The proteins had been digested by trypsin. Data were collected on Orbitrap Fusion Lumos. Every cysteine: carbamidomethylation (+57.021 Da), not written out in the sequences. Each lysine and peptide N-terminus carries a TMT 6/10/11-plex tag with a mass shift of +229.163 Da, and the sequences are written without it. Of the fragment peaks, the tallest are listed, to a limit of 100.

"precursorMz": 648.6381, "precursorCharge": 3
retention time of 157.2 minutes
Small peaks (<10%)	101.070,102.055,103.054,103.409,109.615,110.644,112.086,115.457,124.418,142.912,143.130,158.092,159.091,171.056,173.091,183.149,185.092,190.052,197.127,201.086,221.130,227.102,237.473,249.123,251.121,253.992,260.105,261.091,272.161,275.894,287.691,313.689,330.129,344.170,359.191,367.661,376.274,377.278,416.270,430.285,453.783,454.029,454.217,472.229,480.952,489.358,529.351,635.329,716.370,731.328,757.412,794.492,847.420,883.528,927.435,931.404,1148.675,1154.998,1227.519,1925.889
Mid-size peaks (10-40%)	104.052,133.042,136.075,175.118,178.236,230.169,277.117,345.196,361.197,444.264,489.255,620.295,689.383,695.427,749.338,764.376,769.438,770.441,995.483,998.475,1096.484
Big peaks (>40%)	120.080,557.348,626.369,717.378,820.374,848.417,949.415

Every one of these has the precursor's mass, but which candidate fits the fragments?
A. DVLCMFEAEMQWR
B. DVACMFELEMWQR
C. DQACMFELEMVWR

DVLCMFEAEMQWR, candidate A.

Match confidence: high, 99%
Marked peaks: imm Q = 101.070; imm E = 102.055; imm M = 104.052; imm R-NH3 = 112.086; imm F = 120.080; imm C(cam) = 133.042; y1-NH3 = 158.092; imm W = 159.091; internal EA-CO = 173.091; y1 = 175.118; internal EA = 201.086; intact tag = 230.169; internal FE-CO = 249.123; internal MQ = 260.105; internal EM = 261.091; internal FE = 277.117; internal EAE = 330.129; y2-NH3 = 344.170; b1 = 345.196; y2 = 361.197; a2 = 416.270; b2 = 444.264; y3-NH3 = 472.229; y3 = 489.255; a3 = 529.351; b3 = 557.348; y4 = 620.295; a4 = 689.383; b4 = 717.378; y5-H2O = 731.328; y5 = 749.338; y6 = 820.374; b5 = 848.417; y7-H2O = 931.404; y7 = 949.415; b6 = 995.483; y8 = 1096.484; y9 = 1227.519